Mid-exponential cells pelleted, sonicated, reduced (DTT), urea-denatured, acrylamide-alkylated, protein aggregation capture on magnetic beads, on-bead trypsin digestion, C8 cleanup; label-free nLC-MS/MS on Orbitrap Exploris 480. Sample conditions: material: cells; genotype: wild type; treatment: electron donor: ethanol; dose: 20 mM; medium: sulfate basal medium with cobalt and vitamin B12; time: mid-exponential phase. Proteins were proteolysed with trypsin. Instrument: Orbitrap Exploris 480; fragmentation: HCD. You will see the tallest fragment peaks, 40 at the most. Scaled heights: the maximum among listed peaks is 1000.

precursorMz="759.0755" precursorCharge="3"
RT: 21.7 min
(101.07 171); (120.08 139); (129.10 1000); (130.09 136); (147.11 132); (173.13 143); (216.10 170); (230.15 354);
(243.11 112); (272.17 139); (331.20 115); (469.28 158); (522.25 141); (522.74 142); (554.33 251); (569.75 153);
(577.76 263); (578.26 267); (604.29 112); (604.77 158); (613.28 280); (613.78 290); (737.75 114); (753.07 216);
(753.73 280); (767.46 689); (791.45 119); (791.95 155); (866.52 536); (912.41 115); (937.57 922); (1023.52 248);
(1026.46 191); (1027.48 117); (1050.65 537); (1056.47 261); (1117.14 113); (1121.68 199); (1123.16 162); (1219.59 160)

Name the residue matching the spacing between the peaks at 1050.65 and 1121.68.
A gap of 71.03 fits alanine (A), residue mass 71.04.

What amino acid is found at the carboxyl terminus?
K, lysine.

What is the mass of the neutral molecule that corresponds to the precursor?
M = (m/z − 1.00728) × 3 = 2274.205 Da.

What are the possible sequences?
1. TKTDM(ox)TAFNQALAVGRPPNVK (99%)

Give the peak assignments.
y(1) at 147.11, y(5) at 554.33, y(7) at 767.46, y(8) at 866.52, y(9) at 937.57, y(9)^2+ at 469.28, y(10) at 1050.65, y(11) at 1121.68, y(15)^2+ at 791.45, y(19)^2+ at 1023.52, b(2) at 230.15, b(3) at 331.20, b(8) at 912.41, b(9) at 1026.46, b(10)^2+ at 577.76, b(11)^2+ at 613.28, y(1)-18 at 129.10, y(1)-17 at 130.09, b(11)-18^2+ at 604.29, b(11)-17^2+ at 604.77, precursor-18^3+ at 753.07, int(NQ) at 243.11, imm Q at 101.07, imm F at 120.08, b(10)^2+ isotope at 578.26, b(11)^2+ isotope at 613.78, y(15)^2+ isotope at 791.95

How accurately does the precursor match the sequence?
By calculation the m/z is 759.0670, which means an error of +11.3 ppm.